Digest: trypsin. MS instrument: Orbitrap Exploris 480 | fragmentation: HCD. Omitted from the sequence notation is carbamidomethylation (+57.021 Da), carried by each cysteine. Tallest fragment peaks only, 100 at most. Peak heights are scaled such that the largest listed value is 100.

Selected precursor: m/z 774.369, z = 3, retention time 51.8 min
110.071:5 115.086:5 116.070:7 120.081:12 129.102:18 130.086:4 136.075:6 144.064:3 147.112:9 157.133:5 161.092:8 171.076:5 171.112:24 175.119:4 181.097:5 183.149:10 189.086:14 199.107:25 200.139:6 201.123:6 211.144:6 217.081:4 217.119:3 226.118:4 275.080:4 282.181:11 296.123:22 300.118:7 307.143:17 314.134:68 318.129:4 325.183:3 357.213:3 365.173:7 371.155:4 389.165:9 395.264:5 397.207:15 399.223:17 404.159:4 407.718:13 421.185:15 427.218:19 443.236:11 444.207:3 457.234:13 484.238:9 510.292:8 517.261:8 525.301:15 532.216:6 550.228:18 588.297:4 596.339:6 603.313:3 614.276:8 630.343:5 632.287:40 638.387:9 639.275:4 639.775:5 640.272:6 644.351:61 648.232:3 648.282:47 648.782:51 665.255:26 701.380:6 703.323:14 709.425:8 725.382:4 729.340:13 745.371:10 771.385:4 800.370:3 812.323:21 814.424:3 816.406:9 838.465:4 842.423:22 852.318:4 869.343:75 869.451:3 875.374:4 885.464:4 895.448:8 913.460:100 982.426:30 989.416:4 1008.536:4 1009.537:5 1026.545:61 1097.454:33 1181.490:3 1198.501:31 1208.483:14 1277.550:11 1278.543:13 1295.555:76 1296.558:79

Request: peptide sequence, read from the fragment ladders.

Given a precursor m/z of 774.369 and a charge of 3+, the neutral mass equals 2320.085 Da.

The y ladder begins at 19.018 (water plus a proton) and is read from the C-terminus:
y1 147.112: +128.094 = K
y2 307.143: +160.031 = C(+57.02)
y3 421.185: +114.042 = N
y4 550.228: +129.043 = E
y5 665.255: +115.027 = D
y6 812.323: +147.068 = F
y7 869.343: +57.020 = G
y8 982.426: +113.083 = L/I
y9 1097.454: +115.028 = D
y10 1198.501: +101.047 = T
y11 1295.555: +97.054 = P
What is left from the last y ion to MH+: 1025.54 = unidentified residues

b ions read from the N-terminal end; the starting point is a proton (1.007):
b2 189.086: +188.079 = perhaps G + M, or S + T (order unknown)
b3 318.129: +129.043 = E
b4 389.165: +71.036 = A
b5 517.261: +128.096 = K
b6 632.287: +115.026 = D
b7 729.340: +97.053 = P
b8 842.423: +113.083 = L/I
b9 913.460: +71.037 = A
b10 1026.545: +113.085 = L/I

Reading, N- to C-terminus: [188.079]EAKDPLALPTDLGFDENCK (unresolved stretches are given as masses). L stands for leucine or isoleucine, which have the same mass.

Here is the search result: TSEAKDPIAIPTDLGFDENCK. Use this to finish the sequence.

188.079: TS, 188.080 by calculation
The whole peptide comes to 2320.089 Da, against 2320.085 measured.

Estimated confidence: confident
Fragment assignments: y1 at 147.11, y2 at 307.14, y3 at 421.19, y4 at 550.23, y5 at 665.26, y6 at 812.32, y7 at 869.34, y8 at 982.43, y9 at 1097.45, y10 at 1198.50, y11 at 1295.56, y11(2+) at 648.28, b2 at 189.09, b3 at 318.13, b4 at 389.17, b5 at 517.26, b6 at 632.29, b7 at 729.34, b7(2+) at 365.17, b8 at 842.42, b9 at 913.46, b9(2+) at 457.23, b10 at 1026.55, y1-H2O at 129.10, y1-NH3 at 130.09, y3-NH3 at 404.16, y4-H2O at 532.22, y5-NH3 at 648.23, y7-NH3 at 852.32, y11-H2O at 1277.55, y11-H2O(2+) at 639.28, b2-H2O at 171.08, b3-H2O at 300.12, b4-H2O at 371.16, b6-H2O at 614.28, b9-H2O at 895.45, b10-H2O at 1008.54, a2 at 161.09, a8 at 814.42, a9 at 885.46, int. LG at 171.11, int. PT-H2O at 181.10, int. PI-CO at 183.15, int. PT at 199.11, int. AK at 200.14, int. PI at 211.14, int. SE at 217.08, int. NC at 275.08, int. PIA at 282.18, int. PTD-H2O at 296.12, int. PTD at 314.13, int. PIAI at 395.26, int. DPIA at 397.21, int. IPTD at 427.22, int. EAKD at 444.21, int. PTDLG at 484.24, Imm-F at 120.08, y11-H2O(2+) 13C at 639.78, y11-H2O(2+) 13C2 at 640.27, y11(2+) 13C at 648.78, b10-H2O 13C at 1009.54, y11-H2O 13C at 1278.54, y11 13C at 1296.56